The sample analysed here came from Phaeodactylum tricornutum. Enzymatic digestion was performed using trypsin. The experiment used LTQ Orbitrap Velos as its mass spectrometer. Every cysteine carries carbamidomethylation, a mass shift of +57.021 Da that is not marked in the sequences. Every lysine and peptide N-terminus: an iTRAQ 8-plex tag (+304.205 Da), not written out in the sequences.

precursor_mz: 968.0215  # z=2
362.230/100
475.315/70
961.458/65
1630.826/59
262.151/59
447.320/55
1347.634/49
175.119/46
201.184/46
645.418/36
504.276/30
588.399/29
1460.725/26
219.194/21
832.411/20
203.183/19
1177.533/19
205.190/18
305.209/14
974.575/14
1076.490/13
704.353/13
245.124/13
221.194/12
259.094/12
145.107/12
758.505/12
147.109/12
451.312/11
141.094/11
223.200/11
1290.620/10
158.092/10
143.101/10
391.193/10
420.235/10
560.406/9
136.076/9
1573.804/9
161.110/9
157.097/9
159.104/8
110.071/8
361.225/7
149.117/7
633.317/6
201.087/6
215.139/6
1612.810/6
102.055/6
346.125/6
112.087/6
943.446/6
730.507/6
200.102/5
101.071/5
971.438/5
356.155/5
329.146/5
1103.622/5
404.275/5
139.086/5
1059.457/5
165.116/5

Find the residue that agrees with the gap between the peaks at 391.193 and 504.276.
It works out to 113.083, which fits leucine or isoleucine (L/I) (residue mass 113.084).

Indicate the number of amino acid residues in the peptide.
Length: 15 residues.

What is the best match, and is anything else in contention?
GLLGITDQ(deam)QAEIESR [99%]

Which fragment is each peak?
101.071 -> imm Q; 102.055 -> imm E; 112.087 -> imm R-NH3; 158.092 -> y1-NH3; 175.119 -> y1; 200.102 -> internal QA; 201.087 -> internal AE; 215.139 -> internal IT; 245.124 -> y2-NH3; 262.151 -> y2; 305.209 -> intact tag; 329.146 -> internal Q(deam)QA; 346.125 -> internal TDQ(deam); 362.230 -> b1; 391.193 -> y3; 447.320 -> a2; 475.315 -> b2; 504.276 -> y4; 560.406 -> a3; 588.399 -> b3; 633.317 -> y5; 645.418 -> b4; 704.353 -> y6; 730.507 -> a5; 758.505 -> b5; 832.411 -> y7; 943.446 -> y8-H2O; 961.458 -> y8; 974.575 -> b7; 1059.457 -> y9-NH3; 1076.490 -> y9; 1103.622 -> b8; 1177.533 -> y10; 1290.620 -> y11; 1347.634 -> y12; 1460.725 -> y13; 1573.804 -> y14

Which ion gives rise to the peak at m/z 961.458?
The signal at m/z 961.458 corresponds to y8, namely the last 8 residues (QQAEIESR), charge 1+.